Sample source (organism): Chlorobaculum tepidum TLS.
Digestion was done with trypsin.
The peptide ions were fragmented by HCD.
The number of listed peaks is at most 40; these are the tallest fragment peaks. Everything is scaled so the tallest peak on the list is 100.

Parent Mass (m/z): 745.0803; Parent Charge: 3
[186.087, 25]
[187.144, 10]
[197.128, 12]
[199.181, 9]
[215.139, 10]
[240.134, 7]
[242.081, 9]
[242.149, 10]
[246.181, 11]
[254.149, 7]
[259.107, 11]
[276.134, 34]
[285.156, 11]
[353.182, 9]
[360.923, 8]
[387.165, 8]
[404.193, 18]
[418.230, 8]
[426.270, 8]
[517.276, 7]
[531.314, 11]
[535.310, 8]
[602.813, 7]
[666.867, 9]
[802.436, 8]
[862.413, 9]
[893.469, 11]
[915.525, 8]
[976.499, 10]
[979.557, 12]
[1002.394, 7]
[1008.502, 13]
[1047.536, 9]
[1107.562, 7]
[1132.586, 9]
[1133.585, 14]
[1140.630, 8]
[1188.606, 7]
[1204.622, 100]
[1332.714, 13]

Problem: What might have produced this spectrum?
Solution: FQQLLASIKPVDMNLTSTVK
Confidence in the match: 99%

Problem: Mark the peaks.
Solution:
246.18 y_2
535.31 y_5
893.47 y_8
1008.50 y_9
1107.56 y_10
1204.62 y_11
602.81 y_11++
1332.71 y_12
666.87 y_12++
802.44 y_15++
915.53 y_17++
979.56 y_18++
276.13 b_2
404.19 b_3
517.28 b_4
259.11 b_2-NH3
387.17 b_3-NH3
187.14 internal-LT-CO
197.13 internal-PV
215.14 internal-LT
242.15 internal-QL
426.27 internal-QLLA
Another precursor seems to contribute: ANVAEVM(+15.99)NIIGDVK (2+), giving b_2 186.09, b_3 285.16, y_4 418.23, y_5 531.31, y_10 1133.59